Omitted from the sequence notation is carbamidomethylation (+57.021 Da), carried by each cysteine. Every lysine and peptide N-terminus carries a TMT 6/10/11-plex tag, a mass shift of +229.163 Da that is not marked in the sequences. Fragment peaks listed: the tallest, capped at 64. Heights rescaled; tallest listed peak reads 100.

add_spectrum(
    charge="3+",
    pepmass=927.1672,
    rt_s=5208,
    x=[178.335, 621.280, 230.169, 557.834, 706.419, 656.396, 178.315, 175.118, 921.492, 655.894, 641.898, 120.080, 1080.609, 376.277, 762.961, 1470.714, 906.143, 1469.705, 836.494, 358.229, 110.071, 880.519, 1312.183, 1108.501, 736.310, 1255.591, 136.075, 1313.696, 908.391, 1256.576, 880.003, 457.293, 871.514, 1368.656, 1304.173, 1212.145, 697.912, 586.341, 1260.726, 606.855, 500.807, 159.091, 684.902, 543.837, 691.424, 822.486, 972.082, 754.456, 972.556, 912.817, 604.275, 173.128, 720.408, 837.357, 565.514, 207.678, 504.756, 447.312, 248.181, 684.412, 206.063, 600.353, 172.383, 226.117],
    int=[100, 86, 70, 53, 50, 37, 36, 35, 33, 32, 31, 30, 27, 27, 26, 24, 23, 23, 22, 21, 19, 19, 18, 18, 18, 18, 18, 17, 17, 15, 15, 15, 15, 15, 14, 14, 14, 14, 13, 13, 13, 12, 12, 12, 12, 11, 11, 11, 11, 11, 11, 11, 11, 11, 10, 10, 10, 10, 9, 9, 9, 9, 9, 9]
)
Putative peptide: QVEGKNPVTIFSLATN(deam)EMWR (99%)
Molecular formula: C119[13C]8H201N29[15N]2O36S
Monoisotopic mass: 2778.4780 Da
Protein's organism: Homo sapiens
Observed mass: 2778.480 Da
Stretches of unproven order: G4-K5, P7-V8, E17-W19
Assigned peaks: immonium F = 120.080, immonium W = 159.091, y1 = 175.118, cleaved tag = 230.169, b1 = 358.229, b2 = 457.293, b5 2+ = 500.807, b6 2+ = 557.834, b3 = 586.341, y4 = 621.280, b8 2+ = 655.894, b8 2+ 13C = 656.396, b9-NH3 2+ = 697.912, b9 2+ = 706.419, y5 = 736.310, b10-NH3 2+ = 754.456, b10 2+ = 762.961, b11 2+ = 836.494, y6 = 837.357, b12 2+ = 880.003, y7 = 908.391, precursor-NH3 3+ = 921.492, b14 2+ = 972.082, y9 = 1108.501, y10 = 1255.591, y11 = 1368.656, y12 = 1469.705, y12 13C = 1470.714

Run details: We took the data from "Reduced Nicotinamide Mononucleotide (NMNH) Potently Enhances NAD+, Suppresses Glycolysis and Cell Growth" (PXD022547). Biological source: Homo sapiens. Conditions of this sample: material: cultured cells. Protease for the digest: trypsin. Spectra were acquired by HCD fragmentation; the instrument was Orbitrap Fusion Lumos.